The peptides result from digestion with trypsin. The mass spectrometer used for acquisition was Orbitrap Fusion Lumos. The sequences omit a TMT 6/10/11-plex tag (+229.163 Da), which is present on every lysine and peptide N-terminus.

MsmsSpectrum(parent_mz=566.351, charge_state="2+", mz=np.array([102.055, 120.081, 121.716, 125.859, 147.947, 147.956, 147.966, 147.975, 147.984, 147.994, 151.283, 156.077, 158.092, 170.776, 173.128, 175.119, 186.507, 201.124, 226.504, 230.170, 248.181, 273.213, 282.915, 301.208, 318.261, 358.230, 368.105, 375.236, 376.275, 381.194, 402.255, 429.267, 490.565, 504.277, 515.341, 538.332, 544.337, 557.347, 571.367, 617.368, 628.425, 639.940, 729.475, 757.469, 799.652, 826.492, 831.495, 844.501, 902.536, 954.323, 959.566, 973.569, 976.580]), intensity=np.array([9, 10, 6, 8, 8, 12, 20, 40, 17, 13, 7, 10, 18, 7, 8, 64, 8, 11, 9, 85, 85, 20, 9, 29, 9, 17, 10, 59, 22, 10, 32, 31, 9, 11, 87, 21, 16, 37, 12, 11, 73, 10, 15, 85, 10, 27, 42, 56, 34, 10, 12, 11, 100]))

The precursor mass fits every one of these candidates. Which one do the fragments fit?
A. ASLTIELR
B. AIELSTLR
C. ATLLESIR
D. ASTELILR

Choose C, ATLLESIR.

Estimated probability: 0.99
Peak annotations: 102.055 [E immonium]; 158.092 [y1-NH3]; 173.128 [SI-CO internal]; 175.119 [y1]; 201.124 [SI internal]; 230.170 [whole tag]; 273.213 [a1]; 301.208 [b1]; 375.236 [y3]; 402.255 [b2]; 504.277 [y4]; 515.341 [b3]; 557.347 [p-H2O^2]; 617.368 [y5]; 628.425 [b4]; 729.475 [a5]; 757.469 [b5]; 826.492 [b6-H2O]; 831.495 [y7]; 844.501 [b6]